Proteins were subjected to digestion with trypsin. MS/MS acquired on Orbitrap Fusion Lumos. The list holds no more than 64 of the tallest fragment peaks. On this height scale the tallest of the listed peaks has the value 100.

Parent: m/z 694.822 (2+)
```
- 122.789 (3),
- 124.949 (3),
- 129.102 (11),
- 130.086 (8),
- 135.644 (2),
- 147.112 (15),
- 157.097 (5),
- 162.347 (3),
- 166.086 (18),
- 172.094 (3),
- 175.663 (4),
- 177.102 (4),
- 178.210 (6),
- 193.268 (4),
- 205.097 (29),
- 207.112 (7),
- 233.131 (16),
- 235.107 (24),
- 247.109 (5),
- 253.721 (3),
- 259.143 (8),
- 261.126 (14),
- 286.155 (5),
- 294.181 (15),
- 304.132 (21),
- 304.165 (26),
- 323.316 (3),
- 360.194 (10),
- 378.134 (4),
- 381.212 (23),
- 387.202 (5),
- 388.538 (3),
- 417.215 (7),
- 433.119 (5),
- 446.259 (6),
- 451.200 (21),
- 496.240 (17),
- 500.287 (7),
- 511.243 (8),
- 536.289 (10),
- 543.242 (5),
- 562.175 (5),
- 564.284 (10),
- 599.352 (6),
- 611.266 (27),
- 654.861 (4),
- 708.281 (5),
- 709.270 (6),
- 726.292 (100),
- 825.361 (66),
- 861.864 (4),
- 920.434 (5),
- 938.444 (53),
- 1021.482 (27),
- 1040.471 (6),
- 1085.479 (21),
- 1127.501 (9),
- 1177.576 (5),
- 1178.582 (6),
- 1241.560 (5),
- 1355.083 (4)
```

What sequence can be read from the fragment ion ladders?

The neutral mass is 1387.629 Da for the 2+ precursor at m/z 694.822.

y ladder, read from the C-terminal end, beginning with water plus a proton (19.018):
y1 147.112: +128.094 = K
y2 294.181: +147.069 = F
y3 381.212: +87.031 = S
y4 496.240: +115.028 = D
y5 611.266: +115.026 = D
y6 726.292: +115.026 = a mass that would fit D
y7 825.361: +99.069 = V
y8 938.444: +113.083 = L/I
y9 1085.479: +147.035 = M(+15.99)
y11 1241.560: +156.081 = maybe G + V; order not shown
Intact peptide (MH+) less the final y ion: 147.08 = F

b ladder (N-terminus first), start = proton (1.007):
b2 205.097: +204.090 = maybe F + G; order not shown
b3 304.165: +99.068 = V
b4 451.200: +147.035 = M(+15.99)
b5 564.284: +113.084 = L/I

From b 205.097, y 1241.560 and the neutral mass: 57.01 = G

Sequence with mass gaps: FGVM[Oxidation]LV(115.026 Da)DDSFK. Each L may be isoleucine.

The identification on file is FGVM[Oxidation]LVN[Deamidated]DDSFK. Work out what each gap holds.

115.026: N[Deamidated], 115.027 by calculation
Calculated mass 1387.633 Da; observed 1387.629 Da.

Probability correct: 0.99
Labelled peaks: y_1-H2O+ (129.102) | y_1-NH3+ (130.086) | y_1+ (147.112) | int GV (157.097) | a_2+ (177.102) | b_2+ (205.097) | int SF-CO (207.112) | int M[Oxidation]L-CO (233.131) | int SF (235.107) | int VM[Oxidation] (247.109) | int M[Oxidation]L (261.126) | b_3-H2O+ (286.155) | y_2+ (294.181) | int GVM[Oxidation] (304.132) | b_3+ (304.165) | int VM[Oxidation]L (360.194) | y_3+ (381.212) | b_4-CH4SO+ (387.202) | int GVM[Oxidation]L (417.215) | int N[Deamidated]DDS (433.119) | b_4+ (451.200) | y_4+ (496.240) | b_5-CH4SO+ (500.287) | y_9-CH4SO++ (511.243) | a_5+ (536.289) | y_9++ (543.242) | b_5+ (564.284) | b_6-CH4SO+ (599.352) | y_5+ (611.266) | y_6-H2O+ (708.281) | y_6-NH3+ (709.270) | y_6+ (726.292) | y_7+ (825.361) | y_8-H2O+ (920.434) | y_8+ (938.444) | y_9-CH4SO+ (1021.482) | y_9+ (1085.479) | y_11-CH4SO+ (1177.576) | y_11-CH4SO+ isotope (1178.582) | y_11+ (1241.560)